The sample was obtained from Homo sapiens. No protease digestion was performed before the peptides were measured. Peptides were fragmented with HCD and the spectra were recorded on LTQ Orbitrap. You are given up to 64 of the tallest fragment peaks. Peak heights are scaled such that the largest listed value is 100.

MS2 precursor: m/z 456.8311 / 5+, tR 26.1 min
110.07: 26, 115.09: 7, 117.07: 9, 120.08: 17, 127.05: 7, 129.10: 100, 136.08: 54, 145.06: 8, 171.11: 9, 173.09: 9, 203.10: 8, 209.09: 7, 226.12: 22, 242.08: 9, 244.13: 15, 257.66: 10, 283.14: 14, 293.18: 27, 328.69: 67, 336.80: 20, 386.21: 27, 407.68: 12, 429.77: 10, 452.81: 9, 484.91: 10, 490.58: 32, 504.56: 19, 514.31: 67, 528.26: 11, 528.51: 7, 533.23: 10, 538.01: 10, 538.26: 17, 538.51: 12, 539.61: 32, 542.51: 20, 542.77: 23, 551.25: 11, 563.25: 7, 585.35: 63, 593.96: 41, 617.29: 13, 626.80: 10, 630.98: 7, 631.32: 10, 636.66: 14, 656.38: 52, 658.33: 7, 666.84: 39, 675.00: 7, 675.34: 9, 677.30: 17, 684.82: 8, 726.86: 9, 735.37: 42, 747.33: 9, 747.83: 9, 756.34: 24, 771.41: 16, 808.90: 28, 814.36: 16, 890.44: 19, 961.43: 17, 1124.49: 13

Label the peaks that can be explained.
y2 +PG 173.09, y4 +RG 386.21, y5 +K 514.31, y5++ 257.66, y6 +A 585.35, y6++ 293.18, y7 +A 656.38, y7++ 328.69, y8 +D 771.41, y12++ 631.32, y13++ +A 666.84, y14++ +H 735.37, y14+++ 490.58, y15++ +F 808.90, y15+++ 539.61, y16++ +Y 890.44, y16+++ 593.96, y17+++ +K 636.66, y18+++ +D 675.00, b2 +IG 171.11, y13-NH3++ 658.33, y14-NH3++ 726.86, internal GS-CO 117.07, internal GS-H2O 127.05, internal GS 145.06, internal DK 244.13, immonium H 110.07, immonium F 120.08, immonium Y 136.08, y18+++ 13C 675.34

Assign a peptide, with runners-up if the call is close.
{"IGSDKYFHARGNYDAAKRGPG": "99%"}

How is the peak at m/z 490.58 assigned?
At m/z 490.58 the ion is y14+++, which denotes the last 14 residues (HARGNYDAAKRGPG), charge 3+.

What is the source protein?
Serum amyloid A-1 protein (SAA1, P0DJI8), residues 48 to 68 (not unique: other genes encoding it, 1).